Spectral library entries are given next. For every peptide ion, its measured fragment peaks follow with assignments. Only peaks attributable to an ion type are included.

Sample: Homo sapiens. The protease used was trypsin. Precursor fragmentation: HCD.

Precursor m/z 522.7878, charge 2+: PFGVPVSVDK
84.082 91 immonium K-NH3
88.040 16 immonium D
120.081 100 immonium F
129.103 70 y_1-H2O
130.087 40 y_1-NH3
147.113 60 y_1
217.134 51 a_2
245.130 20 b_2
262.141 17 y_2
302.151 31 b_3
373.226 21 a_4
401.218 10 b_4
448.243 12 y_4
498.255 9 int(PVSVD)
644.362 44 y_6
800.461 14 y_8
947.528 10 y_9
Confidence: confident

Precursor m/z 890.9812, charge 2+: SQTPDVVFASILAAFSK
129.103 6 y_1-H2O
147.114 7 y_1
185.093 6 int(PD-CO)
199.072 15 b_2-NH3
213.087 39 int(PD)
216.099 100 b_2
234.145 12 y_2
235.108 7 int(FS)
296.126 8 int(TPD-H2O)
300.119 13 b_3-NH3
312.156 44 int(PDV)
314.135 10 int(TPD)
317.146 32 b_3
381.216 15 y_3
411.224 15 int(PDVV)
413.203 11 int(TPDV)
452.252 17 y_4
523.289 17 y_5
558.295 7 int(PDVVF)
610.286 9 b_6-H2O
629.333 7 int(PDVVFA)
636.374 16 y_6
749.462 7 y_7
783.441 5 y_15^2
836.488 24 y_8
907.530 27 y_9
1054.595 57 y_10
1153.667 33 y_11
1252.732 9 y_12
1367.759 7 y_13
1464.816 33 y_14
Confidence: confident